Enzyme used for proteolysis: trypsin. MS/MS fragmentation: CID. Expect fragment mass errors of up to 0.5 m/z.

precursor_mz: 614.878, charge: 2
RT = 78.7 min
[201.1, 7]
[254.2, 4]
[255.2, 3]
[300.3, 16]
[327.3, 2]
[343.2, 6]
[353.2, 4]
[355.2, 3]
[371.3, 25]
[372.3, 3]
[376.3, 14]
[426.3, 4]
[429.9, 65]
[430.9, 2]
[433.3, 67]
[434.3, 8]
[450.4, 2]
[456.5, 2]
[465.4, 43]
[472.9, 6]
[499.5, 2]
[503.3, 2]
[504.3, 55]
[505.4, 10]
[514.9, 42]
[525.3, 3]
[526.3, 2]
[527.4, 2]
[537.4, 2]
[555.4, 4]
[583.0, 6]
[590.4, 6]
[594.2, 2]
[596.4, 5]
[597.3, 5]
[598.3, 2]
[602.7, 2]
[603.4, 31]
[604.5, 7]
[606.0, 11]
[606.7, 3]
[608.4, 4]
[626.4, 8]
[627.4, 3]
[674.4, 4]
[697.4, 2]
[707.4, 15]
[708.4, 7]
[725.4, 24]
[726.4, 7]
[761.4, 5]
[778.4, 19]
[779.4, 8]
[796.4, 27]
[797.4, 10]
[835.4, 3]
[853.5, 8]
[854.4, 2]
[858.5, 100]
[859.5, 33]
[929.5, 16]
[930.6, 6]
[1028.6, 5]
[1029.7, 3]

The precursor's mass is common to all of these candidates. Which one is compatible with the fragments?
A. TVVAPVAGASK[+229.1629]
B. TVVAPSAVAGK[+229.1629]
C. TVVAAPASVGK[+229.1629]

B fits best. Ion matches (b and y): 12 for A, 20 for B and 14 for C.

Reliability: secure, 99%
Explained peaks:
y7 858.5
y2 433.3
y7^2 429.9
y3 504.3
y8^2 465.4
y9^2 514.9
y7 13C 859.5
y4 603.4
b9 796.4
b4 371.3
b8 725.4
b9-18 778.4
y8 929.5
b3 300.3
b8-18 707.4
y1 376.3
prec-18^2 606.0
y3 13C 505.4
b9 13C 797.4
y2 13C 434.3
b9-18 13C 779.4
b10 853.5
b7 626.4
b2 201.1
b8-18 13C 708.4
y4 13C 604.5
b8 13C 726.4
a4 343.2
y8 13C 930.6
y9 1028.6
y6 761.4
b7-18 608.4
b4-18 353.2
y5 674.4
b6 555.4
b4 13C 372.3
b10-18 835.4
b7 13C 627.4
y9 13C 1029.7
b10 13C 854.4
b5-18 450.4
b6-18 537.4